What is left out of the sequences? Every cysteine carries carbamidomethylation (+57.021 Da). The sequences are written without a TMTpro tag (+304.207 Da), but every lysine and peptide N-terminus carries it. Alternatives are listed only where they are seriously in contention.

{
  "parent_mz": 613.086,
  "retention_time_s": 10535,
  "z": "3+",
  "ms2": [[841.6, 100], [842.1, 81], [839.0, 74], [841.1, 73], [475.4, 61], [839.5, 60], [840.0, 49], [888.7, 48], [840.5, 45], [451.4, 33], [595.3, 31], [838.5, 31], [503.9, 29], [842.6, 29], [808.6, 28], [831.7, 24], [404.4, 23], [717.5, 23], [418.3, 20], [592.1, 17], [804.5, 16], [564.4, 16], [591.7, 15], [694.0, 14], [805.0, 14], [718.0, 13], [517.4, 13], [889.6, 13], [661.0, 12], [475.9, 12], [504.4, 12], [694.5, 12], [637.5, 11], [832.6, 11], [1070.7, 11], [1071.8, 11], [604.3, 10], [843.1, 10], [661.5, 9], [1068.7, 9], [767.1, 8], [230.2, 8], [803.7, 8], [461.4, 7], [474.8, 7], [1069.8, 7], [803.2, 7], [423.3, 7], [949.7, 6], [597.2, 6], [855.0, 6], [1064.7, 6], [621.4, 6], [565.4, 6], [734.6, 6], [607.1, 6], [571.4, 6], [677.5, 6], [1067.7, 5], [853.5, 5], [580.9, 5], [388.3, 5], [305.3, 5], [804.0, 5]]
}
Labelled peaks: 404.4 is b1, 451.4 is y1, 475.4 is b3^2, 517.4 is b2, 564.4 is y2, 565.4 is y2 iso1, 580.9 is b6^2, 637.5 is b7^2, 661.0 is y7^2, 677.5 is y3, 694.0 is b8^2, 717.5 is y8^2 or y4-17, 734.6 is y4, 888.7 is y6, 889.6 is y6 iso1, 949.7 is b3
Best candidate: VLKPGGLLK, fair; VLGKPLGLK, speculative
Precursor neutral mass: 1836.236 Da

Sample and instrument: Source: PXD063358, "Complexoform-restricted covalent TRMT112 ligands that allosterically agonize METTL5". Origin (species): Homo sapiens. The sample: strain: Ramos; material: cells; extract: streptavidin enrichment of probe-labelled proteins (protein-directed ABPP); method: TMT multiplex, MS3, Orbitrap; multiplexed conditions: DMSO or competitors FWG-1A, FWG-1B, FWG-2A, FWG-2B (50 µM, 3 h) followed by alkyne probes FWG-3A, FWG-3B, FWG-4A, FWG-4B (10 µM, 1 h); fraction: 02. Proteins were digested with trypsin. The fragmentation method was CID. The fragment scans are low resolution (about ±0.5 m/z).